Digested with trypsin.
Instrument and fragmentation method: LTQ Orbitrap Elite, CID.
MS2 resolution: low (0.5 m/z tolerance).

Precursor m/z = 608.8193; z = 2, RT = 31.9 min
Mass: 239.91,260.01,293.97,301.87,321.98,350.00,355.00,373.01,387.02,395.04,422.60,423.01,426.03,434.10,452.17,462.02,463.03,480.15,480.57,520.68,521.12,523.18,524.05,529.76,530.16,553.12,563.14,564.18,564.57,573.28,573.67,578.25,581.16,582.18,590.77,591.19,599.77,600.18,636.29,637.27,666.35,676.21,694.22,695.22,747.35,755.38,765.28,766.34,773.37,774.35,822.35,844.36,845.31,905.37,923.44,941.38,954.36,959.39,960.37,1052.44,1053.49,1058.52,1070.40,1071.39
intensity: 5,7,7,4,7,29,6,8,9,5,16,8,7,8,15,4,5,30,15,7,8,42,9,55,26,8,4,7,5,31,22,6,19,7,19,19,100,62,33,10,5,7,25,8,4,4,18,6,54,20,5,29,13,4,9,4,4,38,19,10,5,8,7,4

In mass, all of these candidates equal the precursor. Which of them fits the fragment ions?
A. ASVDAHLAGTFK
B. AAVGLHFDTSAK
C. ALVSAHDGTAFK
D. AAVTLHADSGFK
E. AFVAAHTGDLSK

Result: A, ASVDAHLAGTFK.

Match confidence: confident, 99%
What each peak is: [(293.97, "y2"), (395.04, "y3"), (452.17, "y4"), (523.18, "y5"), (636.29, "y6"), (773.37, "y7"), (844.36, "y8"), (422.60, "y8 2+"), (959.39, "y9"), (480.15, "y9 2+"), (1058.52, "y10"), (529.76, "y10 2+"), (573.28, "y11 2+"), (373.01, "b4"), (581.16, "b6"), (694.22, "b7"), (765.28, "b8"), (822.35, "b9"), (923.44, "b10"), (1070.40, "b11"), (434.10, "y4-H2O"), (755.38, "y7-H2O"), (941.38, "y9-H2O"), (355.00, "b4-H2O"), (426.03, "b5-H2O"), (563.14, "b6-H2O"), (676.21, "b7-H2O"), (747.35, "b8-H2O"), (905.37, "b10-H2O"), (1052.44, "b11-H2O"), (666.35, "a7"), (599.77, "precursor-H2O 2+"), (524.05, "y5 isotope"), (582.18, "b6 isotope"), (637.27, "y6 isotope"), (695.22, "b7 isotope"), (766.34, "b8 isotope"), (774.35, "y7 isotope"), (845.31, "y8 isotope"), (960.37, "y9 isotope"), (1053.49, "b11-H2O isotope"), (1071.39, "b11 isotope")]